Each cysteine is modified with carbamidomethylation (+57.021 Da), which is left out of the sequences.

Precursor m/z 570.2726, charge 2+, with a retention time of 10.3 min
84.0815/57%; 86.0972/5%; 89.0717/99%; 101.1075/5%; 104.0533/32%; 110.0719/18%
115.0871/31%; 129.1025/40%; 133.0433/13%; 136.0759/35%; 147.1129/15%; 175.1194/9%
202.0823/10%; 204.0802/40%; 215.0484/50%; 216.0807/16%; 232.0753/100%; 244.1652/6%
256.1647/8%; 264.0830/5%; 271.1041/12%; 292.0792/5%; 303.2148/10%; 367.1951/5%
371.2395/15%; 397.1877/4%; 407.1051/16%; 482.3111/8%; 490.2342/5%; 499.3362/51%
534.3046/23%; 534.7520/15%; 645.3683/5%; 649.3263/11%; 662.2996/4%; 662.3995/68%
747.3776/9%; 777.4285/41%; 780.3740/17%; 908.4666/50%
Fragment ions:
147.1129,y1
303.2148,y2
499.3362,y4
662.3995,y5
777.4285,y6
908.4666,y7
534.7520,y8^2
232.0753,b2
129.1025,y1-H2O
482.3111,y4-NH3
645.3683,y5-NH3
204.0802,a2
264.0830,int CM-CO
292.0792,int CM
407.1051,int CMD
84.0815,immonium K-NH3
101.1075,immonium K
104.0533,immonium M
133.0433,immonium C(cam)
136.0759,immonium Y
Proposed sequence: ACMDYPVRK
Certainty: very high
Runners-up: none found
Chemical formula: C48H78N14O14S2 | Calculated mass: 1138.5263 Da | Mass error: +3.8 ppm | Share of listed intensity explained: 63% | Bonds covered: 7 of 8 | Precursor neutral mass: 1138.531 Da

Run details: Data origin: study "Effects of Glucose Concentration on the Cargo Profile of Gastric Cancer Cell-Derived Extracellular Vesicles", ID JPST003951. Sample source (organism): Mus musculus. Recorded for this sample: strain: GAN-KP gastric cancer cells; material: extracellular vesicles from conditioned medium. The proteins underwent trypsin digestion. Which instrument? Q Exactive.